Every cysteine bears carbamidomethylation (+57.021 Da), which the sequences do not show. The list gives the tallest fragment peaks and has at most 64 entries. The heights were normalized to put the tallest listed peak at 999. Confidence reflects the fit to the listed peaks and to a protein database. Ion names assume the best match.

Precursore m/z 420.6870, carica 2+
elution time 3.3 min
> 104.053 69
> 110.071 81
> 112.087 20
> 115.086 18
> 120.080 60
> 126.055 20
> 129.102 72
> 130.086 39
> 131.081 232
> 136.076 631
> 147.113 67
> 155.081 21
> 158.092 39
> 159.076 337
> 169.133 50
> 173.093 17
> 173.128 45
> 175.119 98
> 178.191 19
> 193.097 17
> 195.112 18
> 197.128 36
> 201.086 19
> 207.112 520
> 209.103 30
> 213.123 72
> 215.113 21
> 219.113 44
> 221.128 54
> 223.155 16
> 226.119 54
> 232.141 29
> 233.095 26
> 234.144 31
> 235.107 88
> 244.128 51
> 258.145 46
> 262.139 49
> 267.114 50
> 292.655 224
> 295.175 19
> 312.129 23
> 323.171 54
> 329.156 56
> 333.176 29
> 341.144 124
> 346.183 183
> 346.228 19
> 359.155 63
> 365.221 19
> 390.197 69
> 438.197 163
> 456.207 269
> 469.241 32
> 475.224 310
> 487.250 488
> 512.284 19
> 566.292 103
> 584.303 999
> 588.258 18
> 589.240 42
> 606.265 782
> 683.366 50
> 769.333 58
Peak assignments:
y1 +R: 175.119
y2 +G: 232.141
y3 +N: 346.183
y4 +E: 475.224
y5 +M: 606.265
y6 +Y: 769.333
b2 +AY: 235.107
y1-NH3: 158.092
y2-NH3: 215.113
y3-NH3: 329.156
y5-H2O: 588.258
y5-NH3: 589.240
a2: 207.112
Imm-M: 104.053
Imm-R-NH3: 112.087
Imm-Y: 136.076
Proposed peptide: AYMENGR
Posterior probability: 0.99
Monoisotopic mass: 839.3596 Da | Precursor mass error: -0.2 ppm | Explained intensity: 40% | Cleavages seen: 6 of 6 | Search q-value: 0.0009

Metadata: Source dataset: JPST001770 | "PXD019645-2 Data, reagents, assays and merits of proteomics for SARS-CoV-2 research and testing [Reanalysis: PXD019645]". The proteins had been digested by trypsin. Spectrometer: Orbitrap Fusion Lumos.